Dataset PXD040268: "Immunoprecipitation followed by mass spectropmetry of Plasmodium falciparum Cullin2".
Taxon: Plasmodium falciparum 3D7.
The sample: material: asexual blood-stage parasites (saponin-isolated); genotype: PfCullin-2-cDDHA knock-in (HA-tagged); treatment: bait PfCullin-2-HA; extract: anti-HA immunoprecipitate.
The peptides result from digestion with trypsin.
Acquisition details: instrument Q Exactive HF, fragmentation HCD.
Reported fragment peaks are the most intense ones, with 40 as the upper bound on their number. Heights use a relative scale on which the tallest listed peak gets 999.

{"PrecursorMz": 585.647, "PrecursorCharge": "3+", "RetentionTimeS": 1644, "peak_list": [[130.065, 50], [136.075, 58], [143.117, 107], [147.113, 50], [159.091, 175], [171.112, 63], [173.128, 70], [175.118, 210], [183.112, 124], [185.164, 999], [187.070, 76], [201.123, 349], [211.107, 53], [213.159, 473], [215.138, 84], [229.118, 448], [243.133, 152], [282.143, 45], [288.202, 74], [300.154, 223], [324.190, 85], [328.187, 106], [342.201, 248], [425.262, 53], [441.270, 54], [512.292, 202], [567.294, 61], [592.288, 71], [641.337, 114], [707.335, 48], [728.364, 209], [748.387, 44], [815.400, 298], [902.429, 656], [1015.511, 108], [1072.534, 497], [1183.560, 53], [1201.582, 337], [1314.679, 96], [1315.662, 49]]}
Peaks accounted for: 175.118 y1 +R | 288.202 y2 +I | 425.262 y3 +H | 512.292 y4 +S | 641.337 y5 +E | 728.364 y6 +S | 815.400 y7 +S | 902.429 y8 +S | 1015.511 y9 +L | 1072.534 y10 +G | 1201.582 y11 +E | 1314.679 y12 +I | 213.159 b2 +IV | 342.201 b3 +E | 441.270 b4 +V | 1183.560 y11-H2O | 592.288 y11-H2O++ | 324.190 b3-H2O | 185.164 a2 | 143.117 int. GL-CO | 171.112 int. GL | 173.128 int. LS-CO | 183.112 int. LS-H2O | 187.070 int. EG | 201.123 int. LS | 211.107 int. VE-H2O | 215.138 int. IE-CO | 229.118 int. VE | 243.133 int. IE | 282.143 int. IEG-H2O | 300.154 int. IEG | 328.187 int. VEV
Candidates:
#1 IVEVIEGLSSSESHIR (99%)
Modified residues: none | Backbone bonds with an ion: 14 of 15 | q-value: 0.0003 | Protein match: Karyopherin beta (PF3D7_0524000, Q8I3M5) | Position in protein: 4-19 | Organism: Plasmodium falciparum | Neutral mass: 1753.919 Da | Stretches of unproven order: I1-V2